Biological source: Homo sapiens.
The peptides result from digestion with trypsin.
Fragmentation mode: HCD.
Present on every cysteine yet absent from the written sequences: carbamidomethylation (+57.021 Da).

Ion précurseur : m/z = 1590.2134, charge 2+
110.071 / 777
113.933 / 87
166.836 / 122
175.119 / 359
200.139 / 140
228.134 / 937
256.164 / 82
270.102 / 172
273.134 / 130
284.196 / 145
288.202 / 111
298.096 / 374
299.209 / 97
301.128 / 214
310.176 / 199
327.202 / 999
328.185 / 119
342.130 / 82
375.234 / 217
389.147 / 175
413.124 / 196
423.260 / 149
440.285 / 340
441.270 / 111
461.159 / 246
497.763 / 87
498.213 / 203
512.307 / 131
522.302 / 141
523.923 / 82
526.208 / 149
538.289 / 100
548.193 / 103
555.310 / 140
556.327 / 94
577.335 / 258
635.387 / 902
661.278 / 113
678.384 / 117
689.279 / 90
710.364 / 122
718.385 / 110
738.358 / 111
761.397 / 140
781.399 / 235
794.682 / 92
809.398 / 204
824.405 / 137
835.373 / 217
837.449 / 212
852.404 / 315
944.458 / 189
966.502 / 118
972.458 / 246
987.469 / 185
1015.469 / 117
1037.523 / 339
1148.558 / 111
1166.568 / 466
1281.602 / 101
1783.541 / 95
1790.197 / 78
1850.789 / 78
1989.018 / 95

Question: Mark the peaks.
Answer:
110.07	H immonium
175.12	y1
200.14	a2
228.13	b2
270.10	internal-CH-CO
273.13	internal-HY-CO
288.20	y2
298.10	internal-CH
299.21	a3
301.13	internal-HY
327.20	b3
328.19	internal-VLD
342.13	internal-PED
375.23	y3
389.15	internal-LDC
413.12	internal-DCH
440.29	b4
441.27	internal-LVLD
461.16	internal-CHY
522.30	y4
526.21	internal-LDCH
555.31	b5
635.39	y5
824.41	a7
837.45	y7
852.40	b7
987.47	a8
1015.47	b8
1037.52	y9
1148.56	y10-H2O
1166.57	y10
1281.60	y11

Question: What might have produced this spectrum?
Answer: (carb)-ALVLDCHYPEDEVGQEDEAESDIFSIR
Match confidence: secure

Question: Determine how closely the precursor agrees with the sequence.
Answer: The mass error is +2.7 ppm, as the calculated m/z is 1590.2091.

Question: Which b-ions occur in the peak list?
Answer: b2, b3, b4, b5, b7 and b8.